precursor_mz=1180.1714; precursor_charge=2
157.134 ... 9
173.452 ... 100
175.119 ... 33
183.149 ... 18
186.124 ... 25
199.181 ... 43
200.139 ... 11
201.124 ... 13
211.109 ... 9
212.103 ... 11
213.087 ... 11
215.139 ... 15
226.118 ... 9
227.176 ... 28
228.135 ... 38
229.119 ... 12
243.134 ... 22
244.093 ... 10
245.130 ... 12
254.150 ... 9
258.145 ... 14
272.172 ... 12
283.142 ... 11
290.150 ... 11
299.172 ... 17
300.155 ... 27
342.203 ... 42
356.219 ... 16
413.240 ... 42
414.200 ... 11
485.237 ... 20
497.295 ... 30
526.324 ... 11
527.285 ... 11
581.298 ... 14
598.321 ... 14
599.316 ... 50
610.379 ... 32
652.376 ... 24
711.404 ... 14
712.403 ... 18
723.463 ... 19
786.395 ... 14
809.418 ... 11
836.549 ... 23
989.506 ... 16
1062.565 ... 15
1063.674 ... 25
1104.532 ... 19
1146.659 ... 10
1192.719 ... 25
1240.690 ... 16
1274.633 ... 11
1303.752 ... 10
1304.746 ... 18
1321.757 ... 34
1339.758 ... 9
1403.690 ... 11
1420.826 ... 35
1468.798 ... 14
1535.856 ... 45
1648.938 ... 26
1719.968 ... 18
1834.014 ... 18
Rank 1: IIDALNALDVEENILILGHKR
Match confidence: 99%
Close rivals: none
PTMs: none | Theoretical neutral mass: 2358.3271 Da | Error: +0.5 ppm | Share of listed intensity explained: 54% | Bonds covered: 16 of 20 | Protein match: Bifunctional protein GlmU (glmU, D5RDF8) | Position in protein: 34-54 | Protein's organism: Fusobacterium nucleatum | Observed mass: 2358.328 Da
Identified fragments:
- y1, 175.119
- a2, 199.181
- internal LN-CO, 200.139
- internal ID-CO, 201.124
- b2, 227.176
- internal LN, 228.135
- internal ID, 229.119
- internal EN, 244.093
- internal ALN, 299.172
- internal IDA, 300.155
- b3, 342.203
- b4, 413.240
- internal DALN, 414.200
- y4, 497.295
- b5, 526.324
- y5, 610.379
- y11-H2O^2+, 652.376
- b7, 711.404
- y6, 723.463
- y7, 836.549
- y9, 1063.674
- y10, 1192.719
- y11-H2O, 1303.752
- y11, 1321.757
- y12, 1420.826
- y13, 1535.856
- y14, 1648.938
- y15, 1719.968
- y16, 1834.014

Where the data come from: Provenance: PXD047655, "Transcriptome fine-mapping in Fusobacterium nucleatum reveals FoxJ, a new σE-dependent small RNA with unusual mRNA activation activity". Taxon: Fusobacterium nucleatum subsp. nucleatum ATCC 23726. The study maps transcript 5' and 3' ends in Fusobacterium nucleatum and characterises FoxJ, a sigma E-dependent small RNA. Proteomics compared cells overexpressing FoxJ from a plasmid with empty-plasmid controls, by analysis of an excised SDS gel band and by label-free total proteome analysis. Sample details: strain: ATCC 23726; material: cells; genome: NZ_CP028109.1. Digestion: trypsin. Fragmentation: HCD; instrument: Orbitrap Fusion.